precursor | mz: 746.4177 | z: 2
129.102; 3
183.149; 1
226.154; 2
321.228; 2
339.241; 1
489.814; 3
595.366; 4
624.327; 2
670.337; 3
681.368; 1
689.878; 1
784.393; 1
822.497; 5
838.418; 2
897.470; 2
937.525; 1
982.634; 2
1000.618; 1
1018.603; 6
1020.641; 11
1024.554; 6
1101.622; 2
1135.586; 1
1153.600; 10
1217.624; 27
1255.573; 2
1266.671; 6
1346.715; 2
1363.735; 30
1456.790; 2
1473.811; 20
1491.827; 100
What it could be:
#1 KPIESDNIGHRLL: 99%
Elemental formula: C65H110N20O20
Calculated monoisotopic mass: 1490.8205 Da
Matched intensity: 68%
From protein: G patch domain-containing protein 8 (GPATCH8, Q9UKJ3)
Position in protein: 36-48
Species: Homo sapiens
Order not fixed by the main ion series: G9-R11
What each peak is:
| m/z | ion |
|---|---|
| 226.15 | b2 |
| 321.23 | b3-H2O |
| 339.24 | b3 |
| 595.37 | y5 |
| 624.33 | b11^2 |
| 670.34 | b6 |
| 784.39 | b7 |
| 822.50 | y7 |
| 897.47 | b8 |
| 937.53 | y8 |
| 1024.55 | y9 |
| 1135.59 | y10-H2O |
| 1153.60 | y10 |
| 1266.67 | y11 |
| 1346.72 | y12-NH3 |
| 1363.74 | y12 |
| 1491.83 | precursor |

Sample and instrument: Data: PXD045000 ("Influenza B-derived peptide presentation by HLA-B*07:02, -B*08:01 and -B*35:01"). The sample originates from Homo sapiens. Conditions of this sample: strain: C1R.B*07:02; material: B-lymphoblastoid cells; genotype: transfected with HLA-B*07:02; treatment: uninfected; extract: HLA class I peptides immunopurified with W6/32 antibody; fraction: pool 7. A protease was not used on the sample before the peptides were measured. Acquired on Q Exactive.